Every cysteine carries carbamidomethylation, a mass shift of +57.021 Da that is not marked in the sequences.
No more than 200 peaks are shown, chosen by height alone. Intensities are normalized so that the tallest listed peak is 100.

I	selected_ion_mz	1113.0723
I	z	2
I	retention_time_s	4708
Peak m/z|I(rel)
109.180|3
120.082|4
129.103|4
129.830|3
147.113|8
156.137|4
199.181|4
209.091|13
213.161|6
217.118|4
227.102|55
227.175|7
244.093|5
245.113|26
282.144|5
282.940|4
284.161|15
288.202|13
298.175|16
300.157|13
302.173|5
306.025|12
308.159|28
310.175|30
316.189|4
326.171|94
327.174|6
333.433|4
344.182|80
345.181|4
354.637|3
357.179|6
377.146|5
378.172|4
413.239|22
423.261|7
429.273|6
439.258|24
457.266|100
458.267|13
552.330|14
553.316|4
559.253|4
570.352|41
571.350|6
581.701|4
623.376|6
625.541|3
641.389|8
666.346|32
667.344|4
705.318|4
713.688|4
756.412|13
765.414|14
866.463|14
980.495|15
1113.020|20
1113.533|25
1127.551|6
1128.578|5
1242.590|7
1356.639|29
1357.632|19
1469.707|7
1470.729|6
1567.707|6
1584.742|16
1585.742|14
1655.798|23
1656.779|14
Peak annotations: 457.266 is b4, 326.171 is b3-H2O, 344.182 is b3, 227.102 is b2-H2O, 570.352 is b5, 666.346 is y5, 310.175 is y2, 1356.639 is y11, 245.113 is b2, 439.258 is b4-H2O, 1655.798 is y14, 413.239 is internal-LLAD, 1357.632 is y11 13C, 1584.742 is y13, 980.495 is y8, 866.463 is y7, 1585.742 is y13 13C, 552.330 is b5-H2O, 765.414 is y6, 458.267 is b4 13C, 300.157 is internal-LAD, 756.412 is b7, 641.389 is b6, 147.113 is y1, 423.261 is y3, 1242.590 is y10, 1469.707 is y12, 227.175 is internal-LL, 429.273 is a4, 213.161 is internal-VL, 327.174 is b3-H2O 13C, 357.179 is internal-NEI, 623.376 is b6-H2O, 1567.707 is y13-NH3, 377.146 is internal-NDF, 244.093 is internal-NE, 316.189 is a3, 667.344 is y5 13C, 199.181 is internal-LL-CO, 129.103 is y1-H2O, 120.082 is imm(F), 217.118 is a2
Peptide matches:
1) (+42.01)-TTVLLADINDFNTVNEIYK	0.85
2) something else	0.15
PTMs: acetylation on the N-terminus; Molecular formula: C100H157N23O34; Matched intensity: 77%; Organism: Homo sapiens; Neutral mass: 2224.130 Da; Residues the ladder does not order: T1-T2, D10-F11, N15-E16

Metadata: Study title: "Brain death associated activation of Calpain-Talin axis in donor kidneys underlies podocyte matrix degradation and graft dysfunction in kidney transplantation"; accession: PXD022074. Source organism: Homo sapiens. Conditions of this sample: run type: fraction series; material: kidney cortex biopsy, pooled; fraction: gel slice 23. Enzyme: trypsin. Data acquired on Q Exactive HF.